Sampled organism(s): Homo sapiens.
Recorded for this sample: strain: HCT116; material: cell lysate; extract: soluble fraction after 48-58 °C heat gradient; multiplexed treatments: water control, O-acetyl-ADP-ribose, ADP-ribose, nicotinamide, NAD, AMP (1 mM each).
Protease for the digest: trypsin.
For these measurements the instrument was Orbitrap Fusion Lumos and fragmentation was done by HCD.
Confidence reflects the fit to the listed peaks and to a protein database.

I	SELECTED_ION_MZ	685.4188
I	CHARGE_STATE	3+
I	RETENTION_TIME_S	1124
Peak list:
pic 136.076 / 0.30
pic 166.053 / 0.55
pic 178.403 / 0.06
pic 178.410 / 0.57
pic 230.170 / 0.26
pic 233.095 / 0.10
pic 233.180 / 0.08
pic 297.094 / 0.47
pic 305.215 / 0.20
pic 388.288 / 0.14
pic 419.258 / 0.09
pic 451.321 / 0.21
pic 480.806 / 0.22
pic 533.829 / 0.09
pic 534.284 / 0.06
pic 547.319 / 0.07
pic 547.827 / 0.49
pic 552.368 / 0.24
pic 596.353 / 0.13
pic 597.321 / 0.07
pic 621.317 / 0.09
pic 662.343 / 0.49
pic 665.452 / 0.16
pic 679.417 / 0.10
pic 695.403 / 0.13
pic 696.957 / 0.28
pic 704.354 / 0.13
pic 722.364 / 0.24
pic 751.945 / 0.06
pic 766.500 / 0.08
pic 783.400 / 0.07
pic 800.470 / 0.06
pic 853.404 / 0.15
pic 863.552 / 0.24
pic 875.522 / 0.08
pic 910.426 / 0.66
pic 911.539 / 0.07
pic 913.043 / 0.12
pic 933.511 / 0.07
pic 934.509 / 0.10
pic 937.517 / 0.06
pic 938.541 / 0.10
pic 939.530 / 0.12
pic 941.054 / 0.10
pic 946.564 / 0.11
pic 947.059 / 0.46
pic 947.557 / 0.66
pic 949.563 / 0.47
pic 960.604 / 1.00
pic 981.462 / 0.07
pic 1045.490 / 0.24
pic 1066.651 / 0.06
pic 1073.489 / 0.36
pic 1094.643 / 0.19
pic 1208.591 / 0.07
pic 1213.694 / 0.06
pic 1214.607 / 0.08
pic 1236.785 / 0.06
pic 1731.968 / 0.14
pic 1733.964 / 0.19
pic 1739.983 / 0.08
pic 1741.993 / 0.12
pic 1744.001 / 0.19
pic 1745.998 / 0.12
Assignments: tag ion (305.215), b1 (419.258), y1 (451.321), y6²⁺ (480.806), b2 (547.319), b4²⁺ (547.827), y2 (552.368), b5²⁺ (596.353), b3 (662.343), y3 (665.452), precursor-H2O³⁺ (679.417), b7²⁺ (695.403), y7²⁺ (696.957), b8²⁺ (751.945), y4 (766.500), y5 (863.552), y6 (960.604), a4 (1066.651), b4 (1094.643)
Ranked matches:
1) [TMTpro]-NQDK[TMTpro]PPTLTK[TMTpro] (firm, 99%)
Mods: a TMTpro tag on the N-terminus, a TMTpro tag on K4 and a TMTpro tag on K10
Elemental formula: C73[13C]21H159N17[15N]6O26
Calculated mass: 2053.2353 Da
Precursor error: -0.4 ppm
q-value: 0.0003
Protein: Ceramide synthase 5 (CERS5, Q8N5B7)
Order taken from the database: none